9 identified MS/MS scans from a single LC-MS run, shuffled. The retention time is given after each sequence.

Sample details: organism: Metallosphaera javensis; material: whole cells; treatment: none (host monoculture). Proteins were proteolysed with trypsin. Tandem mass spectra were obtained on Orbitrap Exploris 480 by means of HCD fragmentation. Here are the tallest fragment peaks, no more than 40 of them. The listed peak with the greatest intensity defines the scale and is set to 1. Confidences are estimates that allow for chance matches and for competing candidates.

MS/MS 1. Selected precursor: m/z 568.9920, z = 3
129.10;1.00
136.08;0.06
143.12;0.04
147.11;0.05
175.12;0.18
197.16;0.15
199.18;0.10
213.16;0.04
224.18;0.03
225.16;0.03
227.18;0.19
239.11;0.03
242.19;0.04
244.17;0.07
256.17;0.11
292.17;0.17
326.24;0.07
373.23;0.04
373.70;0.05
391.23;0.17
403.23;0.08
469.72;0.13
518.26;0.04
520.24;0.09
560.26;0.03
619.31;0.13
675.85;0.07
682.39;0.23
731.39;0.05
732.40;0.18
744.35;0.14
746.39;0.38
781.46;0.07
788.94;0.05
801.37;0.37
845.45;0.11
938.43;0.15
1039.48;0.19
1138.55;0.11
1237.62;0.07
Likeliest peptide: KILIVVTHGPEDLDR
Confidence: 0.99
Ion assignments:
129.10;1.00 (?)
136.08;0.06 (?)
143.12;0.04 (?)
147.11;0.05 (?)
175.12;0.18 (y1)
197.16;0.15 (?)
199.18;0.10 (?)
213.16;0.04 (?)
224.18;0.03 (b2-H2O)
225.16;0.03 (b2-NH3)
227.18;0.19 (?)
239.11;0.03 (?)
242.19;0.04 (b2)
244.17;0.07 (?)
256.17;0.11 (?)
292.17;0.17 (?)
326.24;0.07 (internal LIV)
373.23;0.04 (?)
373.70;0.05 (?)
391.23;0.17 (?)
403.23;0.08 (y3)
469.72;0.13 (y8^2)
518.26;0.04 (y4)
520.24;0.09 (y9^2)
560.26;0.03 (?)
619.31;0.13 (y11^2)
675.85;0.07 (y12^2)
682.39;0.23 (?)
731.39;0.05 (?)
732.40;0.18 (y13^2)
744.35;0.14 (y6)
746.39;0.38 (?)
781.46;0.07 (?)
788.94;0.05 (y14^2)
801.37;0.37 (y7)
845.45;0.11 (?)
938.43;0.15 (y8)
1039.48;0.19 (y9)
1138.55;0.11 (y10)
1237.62;0.07 (y11)
RT (min): 36.8

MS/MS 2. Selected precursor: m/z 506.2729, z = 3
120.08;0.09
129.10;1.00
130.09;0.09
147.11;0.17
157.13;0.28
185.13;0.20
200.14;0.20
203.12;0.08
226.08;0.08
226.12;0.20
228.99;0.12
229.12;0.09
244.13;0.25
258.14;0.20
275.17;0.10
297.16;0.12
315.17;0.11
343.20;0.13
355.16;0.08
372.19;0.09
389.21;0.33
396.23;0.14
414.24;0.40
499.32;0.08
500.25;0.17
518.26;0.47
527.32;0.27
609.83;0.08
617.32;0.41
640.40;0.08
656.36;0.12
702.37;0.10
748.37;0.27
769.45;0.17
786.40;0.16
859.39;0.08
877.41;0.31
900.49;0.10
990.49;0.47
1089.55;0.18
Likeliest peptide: IADKVIEMVENQK
Confidence: 0.99
Ion assignments:
120.08;0.09 (?)
129.10;1.00 (y1-H2O)
130.09;0.09 (y1-NH3)
147.11;0.17 (y1)
157.13;0.28 (a2)
185.13;0.20 (b2)
200.14;0.20 (?)
203.12;0.08 (?)
226.08;0.08 (?)
226.12;0.20 (?)
228.99;0.12 (?)
229.12;0.09 (internal VE)
244.13;0.25 (internal DK)
258.14;0.20 (y2-NH3)
275.17;0.10 (y2)
297.16;0.12 (?)
315.17;0.11 (internal ADK)
343.20;0.13 (internal DKV)
355.16;0.08 (?)
372.19;0.09 (y3-NH3)
389.21;0.33 (y3)
396.23;0.14 (?)
414.24;0.40 (internal ADKV)
499.32;0.08 (a5)
500.25;0.17 (y4-H2O)
518.26;0.47 (y4)
527.32;0.27 (b5)
609.83;0.08 (?)
617.32;0.41 (y5)
640.40;0.08 (b6)
656.36;0.12 (?)
702.37;0.10 (y12^2)
748.37;0.27 (y6)
769.45;0.17 (b7)
786.40;0.16 (?)
859.39;0.08 (y7-H2O)
877.41;0.31 (y7)
900.49;0.10 (b8)
990.49;0.47 (y8)
1089.55;0.18 (y9)
RT (min): 45.0

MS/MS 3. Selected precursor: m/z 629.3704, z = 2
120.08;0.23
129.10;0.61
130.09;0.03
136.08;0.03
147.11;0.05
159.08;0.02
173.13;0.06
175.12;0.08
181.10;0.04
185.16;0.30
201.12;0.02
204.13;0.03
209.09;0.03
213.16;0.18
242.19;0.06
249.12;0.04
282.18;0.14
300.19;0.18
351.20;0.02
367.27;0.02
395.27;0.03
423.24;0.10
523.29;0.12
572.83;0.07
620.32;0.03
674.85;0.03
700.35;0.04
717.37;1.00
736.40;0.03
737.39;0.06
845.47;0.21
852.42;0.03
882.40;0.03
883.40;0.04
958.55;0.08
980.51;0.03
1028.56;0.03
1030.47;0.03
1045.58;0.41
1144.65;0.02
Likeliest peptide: LVSLKPNMSLR
Confidence: 0.99
Ion assignments:
120.08;0.23 (?)
129.10;0.61 (?)
130.09;0.03 (?)
136.08;0.03 (?)
147.11;0.05 (?)
159.08;0.02 (?)
173.13;0.06 (internal SL-CO)
175.12;0.08 (y1)
181.10;0.04 (?)
185.16;0.30 (a2)
201.12;0.02 (internal SL)
204.13;0.03 (?)
209.09;0.03 (?)
213.16;0.18 (b2)
242.19;0.06 (internal LK)
249.12;0.04 (?)
282.18;0.14 (b3-H2O)
300.19;0.18 (b3)
351.20;0.02 (?)
367.27;0.02 (?)
395.27;0.03 (b4-H2O)
423.24;0.10 (y7^2)
523.29;0.12 (y9^2)
572.83;0.07 (y10^2)
620.32;0.03 (y5)
674.85;0.03 (?)
700.35;0.04 (y6-NH3)
717.37;1.00 (y6)
736.40;0.03 (?)
737.39;0.06 (?)
845.47;0.21 (y7)
852.42;0.03 (?)
882.40;0.03 (?)
883.40;0.04 (?)
958.55;0.08 (y8)
980.51;0.03 (?)
1028.56;0.03 (y9-NH3)
1030.47;0.03 (?)
1045.58;0.41 (y9)
1144.65;0.02 (y10)
RT (min): 36.2

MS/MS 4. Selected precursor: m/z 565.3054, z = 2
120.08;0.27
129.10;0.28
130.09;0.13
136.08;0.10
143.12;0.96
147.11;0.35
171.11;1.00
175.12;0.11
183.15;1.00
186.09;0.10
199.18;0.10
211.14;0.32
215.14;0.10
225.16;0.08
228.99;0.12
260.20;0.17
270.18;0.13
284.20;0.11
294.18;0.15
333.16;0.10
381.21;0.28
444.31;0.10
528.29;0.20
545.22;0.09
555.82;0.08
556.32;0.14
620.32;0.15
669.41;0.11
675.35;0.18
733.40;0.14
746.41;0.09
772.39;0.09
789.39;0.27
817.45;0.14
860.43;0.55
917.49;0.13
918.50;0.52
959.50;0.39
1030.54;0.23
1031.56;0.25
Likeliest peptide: VAVANFFSFK
Confidence: 0.99
Ion assignments:
120.08;0.27 (immonium F)
129.10;0.28 (y1-H2O)
130.09;0.13 (y1-NH3)
136.08;0.10 (?)
143.12;0.96 (a2)
147.11;0.35 (y1)
171.11;1.00 (b2)
175.12;0.11 (?)
183.15;1.00 (?)
186.09;0.10 (internal AN)
199.18;0.10 (?)
211.14;0.32 (?)
215.14;0.10 (?)
225.16;0.08 (?)
228.99;0.12 (?)
260.20;0.17 (?)
270.18;0.13 (b3)
284.20;0.11 (?)
294.18;0.15 (y2)
333.16;0.10 (internal ANF)
381.21;0.28 (y3)
444.31;0.10 (?)
528.29;0.20 (?)
545.22;0.09 (?)
555.82;0.08 (?)
556.32;0.14 (?)
620.32;0.15 (?)
669.41;0.11 (?)
675.35;0.18 (y5)
733.40;0.14 (?)
746.41;0.09 (?)
772.39;0.09 (?)
789.39;0.27 (y6)
817.45;0.14 (?)
860.43;0.55 (y7)
917.49;0.13 (?)
918.50;0.52 (?)
959.50;0.39 (y8)
1030.54;0.23 (y9)
1031.56;0.25 (?)
RT (min): 62.5

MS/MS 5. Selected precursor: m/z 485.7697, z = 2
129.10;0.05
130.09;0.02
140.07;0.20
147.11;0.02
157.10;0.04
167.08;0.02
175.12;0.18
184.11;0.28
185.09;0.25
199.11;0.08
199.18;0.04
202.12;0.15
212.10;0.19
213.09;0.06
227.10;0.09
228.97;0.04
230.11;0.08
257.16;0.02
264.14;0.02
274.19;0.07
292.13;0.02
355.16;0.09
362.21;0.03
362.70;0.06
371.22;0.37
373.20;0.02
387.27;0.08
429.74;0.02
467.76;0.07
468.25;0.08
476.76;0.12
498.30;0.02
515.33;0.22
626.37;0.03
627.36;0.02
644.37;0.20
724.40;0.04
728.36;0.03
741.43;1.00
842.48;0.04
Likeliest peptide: QTPEQIVR
Confidence: 0.99
Ion assignments:
129.10;0.05 (?)
130.09;0.02 (?)
140.07;0.20 (?)
147.11;0.02 (?)
157.10;0.04 (?)
167.08;0.02 (?)
175.12;0.18 (y1)
184.11;0.28 (?)
185.09;0.25 (?)
199.11;0.08 (internal TP)
199.18;0.04 (?)
202.12;0.15 (a2)
212.10;0.19 (b2-H2O)
213.09;0.06 (b2-NH3)
227.10;0.09 (internal PE)
228.97;0.04 (?)
230.11;0.08 (b2)
257.16;0.02 (y2-NH3)
264.14;0.02 (?)
274.19;0.07 (y2)
292.13;0.02 (?)
355.16;0.09 (internal PEQ)
362.21;0.03 (y6-H2O^2)
362.70;0.06 (y6-NH3^2)
371.22;0.37 (y6^2)
373.20;0.02 (?)
387.27;0.08 (y3)
429.74;0.02 (?)
467.76;0.07 (?)
468.25;0.08 (?)
476.76;0.12 (prec-H2O^2)
498.30;0.02 (y4-NH3)
515.33;0.22 (y4)
626.37;0.03 (y5-H2O)
627.36;0.02 (?)
644.37;0.20 (y5)
724.40;0.04 (y6-NH3)
728.36;0.03 (?)
741.43;1.00 (y6)
842.48;0.04 (y7)
RT (min): 23.8

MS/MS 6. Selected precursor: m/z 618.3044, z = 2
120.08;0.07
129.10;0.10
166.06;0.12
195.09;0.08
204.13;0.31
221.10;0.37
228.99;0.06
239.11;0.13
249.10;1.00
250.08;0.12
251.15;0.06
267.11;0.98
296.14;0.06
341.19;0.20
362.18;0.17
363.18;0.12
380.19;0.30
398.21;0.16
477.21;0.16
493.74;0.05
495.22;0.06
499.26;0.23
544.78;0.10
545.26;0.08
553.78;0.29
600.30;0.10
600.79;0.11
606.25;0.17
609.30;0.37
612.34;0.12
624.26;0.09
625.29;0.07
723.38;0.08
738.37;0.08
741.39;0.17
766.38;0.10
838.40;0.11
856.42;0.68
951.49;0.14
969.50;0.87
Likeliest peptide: EHLDEITGHGK
Confidence: 0.99
Ion assignments:
120.08;0.07 (?)
129.10;0.10 (y1-H2O)
166.06;0.12 (?)
195.09;0.08 (internal GH)
204.13;0.31 (y2)
221.10;0.37 (?)
228.99;0.06 (?)
239.11;0.13 (a2)
249.10;1.00 (b2-H2O)
250.08;0.12 (?)
251.15;0.06 (internal HL)
267.11;0.98 (b2)
296.14;0.06 (internal TGH)
341.19;0.20 (y3)
362.18;0.17 (b3-H2O)
363.18;0.12 (?)
380.19;0.30 (b3)
398.21;0.16 (y4)
477.21;0.16 (b4-H2O)
493.74;0.05 (?)
495.22;0.06 (b4)
499.26;0.23 (y5)
544.78;0.10 (y10-H2O^2)
545.26;0.08 (y10-NH3^2)
553.78;0.29 (y10^2)
600.30;0.10 (?)
600.79;0.11 (?)
606.25;0.17 (b5-H2O)
609.30;0.37 (prec-H2O^2)
612.34;0.12 (y6)
624.26;0.09 (b5)
625.29;0.07 (?)
723.38;0.08 (y7-H2O)
738.37;0.08 (?)
741.39;0.17 (y7)
766.38;0.10 (?)
838.40;0.11 (?)
856.42;0.68 (y8)
951.49;0.14 (y9-H2O)
969.50;0.87 (y9)
RT (min): 19.1

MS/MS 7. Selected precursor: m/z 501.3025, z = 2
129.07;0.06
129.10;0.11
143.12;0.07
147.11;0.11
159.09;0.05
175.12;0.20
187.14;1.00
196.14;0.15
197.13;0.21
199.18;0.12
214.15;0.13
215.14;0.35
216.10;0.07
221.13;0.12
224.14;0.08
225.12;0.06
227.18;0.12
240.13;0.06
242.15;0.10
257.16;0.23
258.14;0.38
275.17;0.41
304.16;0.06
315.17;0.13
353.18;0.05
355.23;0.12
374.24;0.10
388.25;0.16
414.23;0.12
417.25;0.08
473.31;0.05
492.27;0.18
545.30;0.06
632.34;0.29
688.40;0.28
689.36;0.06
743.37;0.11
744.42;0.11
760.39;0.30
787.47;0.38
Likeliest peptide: TLVSQVVQK
Confidence: 0.99
Ion assignments:
129.07;0.06 (?)
129.10;0.11 (y1-H2O)
143.12;0.07 (?)
147.11;0.11 (y1)
159.09;0.05 (?)
175.12;0.20 (?)
187.14;1.00 (a2)
196.14;0.15 (?)
197.13;0.21 (b2-H2O)
199.18;0.12 (?)
214.15;0.13 (?)
215.14;0.35 (b2)
216.10;0.07 (internal SQ)
221.13;0.12 (?)
224.14;0.08 (?)
225.12;0.06 (?)
227.18;0.12 (?)
240.13;0.06 (?)
242.15;0.10 (?)
257.16;0.23 (y2-H2O)
258.14;0.38 (y2-NH3)
275.17;0.41 (y2)
304.16;0.06 (?)
315.17;0.13 (internal VSQ)
353.18;0.05 (?)
355.23;0.12 (?)
374.24;0.10 (y3)
388.25;0.16 (?)
414.23;0.12 (internal VSQV)
417.25;0.08 (?)
473.31;0.05 (y4)
492.27;0.18 (?)
545.30;0.06 (?)
632.34;0.29 (?)
688.40;0.28 (y6)
689.36;0.06 (?)
743.37;0.11 (?)
744.42;0.11 (?)
760.39;0.30 (?)
787.47;0.38 (y7)
RT (min): 30.0

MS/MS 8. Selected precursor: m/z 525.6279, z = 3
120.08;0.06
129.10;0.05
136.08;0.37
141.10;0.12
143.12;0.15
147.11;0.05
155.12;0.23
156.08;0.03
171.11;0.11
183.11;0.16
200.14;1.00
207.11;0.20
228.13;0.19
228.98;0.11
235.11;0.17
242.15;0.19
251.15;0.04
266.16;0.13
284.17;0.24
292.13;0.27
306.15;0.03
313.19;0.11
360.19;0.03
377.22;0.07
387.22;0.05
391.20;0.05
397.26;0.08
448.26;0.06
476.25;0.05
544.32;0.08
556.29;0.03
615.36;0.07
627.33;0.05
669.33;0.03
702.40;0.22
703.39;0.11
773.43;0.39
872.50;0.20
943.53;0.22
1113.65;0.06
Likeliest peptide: NIYAGLAVASAFIHK
Confidence: 0.99
Ion assignments:
120.08;0.06 (immonium F)
129.10;0.05 (y1-H2O)
136.08;0.37 (immonium Y)
141.10;0.12 (?)
143.12;0.15 (internal GL-CO)
147.11;0.05 (y1)
155.12;0.23 (?)
156.08;0.03 (?)
171.11;0.11 (internal GL)
183.11;0.16 (?)
200.14;1.00 (a2)
207.11;0.20 (internal YA-CO)
228.13;0.19 (b2)
228.98;0.11 (?)
235.11;0.17 (internal YA)
242.15;0.19 (internal AGL)
251.15;0.04 (internal IH)
266.16;0.13 (y2-H2O)
284.17;0.24 (y2)
292.13;0.27 (internal YAG)
306.15;0.03 (internal SAF)
313.19;0.11 (internal AGLA)
360.19;0.03 (?)
377.22;0.07 (?)
387.22;0.05 (y7^2)
391.20;0.05 (b3)
397.26;0.08 (y3)
448.26;0.06 (?)
476.25;0.05 (?)
544.32;0.08 (y4)
556.29;0.03 (?)
615.36;0.07 (y5)
627.33;0.05 (?)
669.33;0.03 (?)
702.40;0.22 (y6)
703.39;0.11 (b7)
773.43;0.39 (y7)
872.50;0.20 (y8)
943.53;0.22 (y9)
1113.65;0.06 (y11)
RT (min): 63.0

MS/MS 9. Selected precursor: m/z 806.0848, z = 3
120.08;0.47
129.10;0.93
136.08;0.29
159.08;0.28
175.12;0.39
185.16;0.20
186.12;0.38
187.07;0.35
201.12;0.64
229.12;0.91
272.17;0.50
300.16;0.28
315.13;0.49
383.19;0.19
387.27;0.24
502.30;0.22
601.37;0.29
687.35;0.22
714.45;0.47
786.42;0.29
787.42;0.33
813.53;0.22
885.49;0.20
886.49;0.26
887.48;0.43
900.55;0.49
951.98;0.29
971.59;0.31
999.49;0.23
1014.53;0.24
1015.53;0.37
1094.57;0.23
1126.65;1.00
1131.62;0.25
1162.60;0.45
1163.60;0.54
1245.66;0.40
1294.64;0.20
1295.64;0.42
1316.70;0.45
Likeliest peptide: VEATLEVDDKANC[Carbamidomethyl]ASVLVDVIR
Confidence: 0.99
Ion assignments:
120.08;0.47 (?)
129.10;0.93 (?)
136.08;0.29 (?)
159.08;0.28 (internal AS)
175.12;0.39 (y1)
185.16;0.20 (?)
186.12;0.38 (?)
187.07;0.35 (?)
201.12;0.64 (a2)
229.12;0.91 (b2)
272.17;0.50 (?)
300.16;0.28 (b3)
315.13;0.49 (?)
383.19;0.19 (b4-H2O)
387.27;0.24 (y3)
502.30;0.22 (y4)
601.37;0.29 (y5)
687.35;0.22 (?)
714.45;0.47 (y6)
786.42;0.29 (?)
787.42;0.33 (?)
813.53;0.22 (?)
885.49;0.20 (?)
886.49;0.26 (?)
887.48;0.43 (?)
900.55;0.49 (y8)
951.98;0.29 (y17^2)
971.59;0.31 (y9)
999.49;0.23 (?)
1014.53;0.24 (?)
1015.53;0.37 (?)
1094.57;0.23 (y20^2)
1126.65;1.00 (?)
1131.62;0.25 (y10)
1162.60;0.45 (?)
1163.60;0.54 (?)
1245.66;0.40 (y11)
1294.64;0.20 (?)
1295.64;0.42 (?)
1316.70;0.45 (y12)
RT (min): 63.0